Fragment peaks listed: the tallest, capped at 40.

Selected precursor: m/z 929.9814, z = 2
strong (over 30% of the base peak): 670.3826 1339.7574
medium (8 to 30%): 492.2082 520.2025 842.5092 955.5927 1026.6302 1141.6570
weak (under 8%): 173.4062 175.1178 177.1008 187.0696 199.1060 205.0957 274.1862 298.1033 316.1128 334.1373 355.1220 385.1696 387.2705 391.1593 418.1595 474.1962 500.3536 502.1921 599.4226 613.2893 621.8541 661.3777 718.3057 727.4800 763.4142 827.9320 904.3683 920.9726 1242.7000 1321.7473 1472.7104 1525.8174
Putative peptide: GFEGEPTN(deam)AIDQVILVR (99%)
PTMs: deamidation on N8
Chemical formula: C82H131N21O28
Theoretical neutral mass: 1857.9472 Da
Precursor error: +0.5 ppm
Intensity explained: 96%
Cleavages seen: 15 of 16
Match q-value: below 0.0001
From protein: Cytochrome bc1 complex Rieske iron-sulfur subunit (aioB, A0A0D8FXA0)
Protein positions: 180-196
Species: Ferrimicrobium acidiphilum
Order taken from the database: G1-F2
Annotated peaks: 1339.7574 = y12+, 670.3826 = y12++, 1141.6570 = y10+, 955.5927 = y8+, 1026.6302 = y9+, 842.5092 = y7+, 492.2082 = a5+, 520.2025 = b5+, 1242.7000 = y11+, 1525.8174 = y14+, 387.2705 = y3+, 727.4800 = y6+, 205.0957 = b2+, 500.3536 = y4+, 177.1008 = a2+, 661.3777 = y12-H2O++, 920.9726 = p-H2O++, 502.1921 = b5-H2O+, 1321.7473 = y12-H2O+, 334.1373 = b3+, 391.1593 = b4+, 175.1178 = y1+, 718.3057 = b7+, 763.4142 = y14++, 621.8541 = y11++, 904.3683 = b9+, 316.1128 = internal EGE, 298.1033 = internal EGE-H2O, 827.9320 = y15++, 274.1862 = y2+, 187.0696 = internal EG, 599.4226 = y5+, 385.1696 = internal GEPT, 199.1060 = internal PT

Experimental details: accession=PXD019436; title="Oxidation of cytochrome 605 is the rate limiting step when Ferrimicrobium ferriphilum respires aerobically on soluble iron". Origin (species): Ferrimicrobium acidiphilum DSM 19497. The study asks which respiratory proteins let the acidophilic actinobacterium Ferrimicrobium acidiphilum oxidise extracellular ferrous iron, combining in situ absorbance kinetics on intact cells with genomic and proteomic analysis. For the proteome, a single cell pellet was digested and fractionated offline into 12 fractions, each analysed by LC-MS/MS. Recorded for this sample: strain: DSM 19497; material: cells. The peptides come from proteins digested with trypsin. How were the spectra acquired? On Orbitrap Fusion, using HCD.